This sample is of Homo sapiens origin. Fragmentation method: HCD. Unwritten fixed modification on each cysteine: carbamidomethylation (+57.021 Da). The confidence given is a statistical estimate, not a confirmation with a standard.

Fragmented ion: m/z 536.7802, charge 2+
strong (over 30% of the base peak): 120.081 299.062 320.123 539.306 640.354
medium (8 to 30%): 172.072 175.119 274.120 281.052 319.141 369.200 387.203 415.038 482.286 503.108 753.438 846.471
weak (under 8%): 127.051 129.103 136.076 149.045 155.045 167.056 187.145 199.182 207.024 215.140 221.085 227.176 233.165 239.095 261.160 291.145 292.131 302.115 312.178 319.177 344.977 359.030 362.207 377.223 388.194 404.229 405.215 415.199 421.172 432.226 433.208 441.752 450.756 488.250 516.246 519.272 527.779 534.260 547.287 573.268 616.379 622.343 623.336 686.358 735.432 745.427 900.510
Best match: GN[Deamidated]FLTGLGHR
Chance of being right: 0.99
Mods: deamidation on N2
Monoisotopic mass: 1071.5461 Da
Precursor mass error: -0.3 ppm
Protein: Beta-defensin 1 (DEFB1, P60022)
Residues the ladder does not order: G1-N2
Interpreted peaks:
175.119	y1
312.178	y2
369.200	y3
482.286	y4
539.306	y5
640.354	y6
753.438	y7
377.223	y7++
900.510	y8
450.756	y8++
320.123	b3
433.208	b4
534.260	b5
622.343	y6-H2O
735.432	y7-H2O
441.752	y8-H2O++
155.045	b2-H2O
302.115	b3-H2O
415.199	b4-H2O
516.246	b5-H2O
573.268	b6-H2O
686.358	b7-H2O
292.131	a3
405.215	a4
527.779	precursor-H2O++
187.145	LT-CO internal
215.140	LT internal
233.165	FL-CO internal
261.160	FL internal
362.207	FLT internal
120.081	Imm-F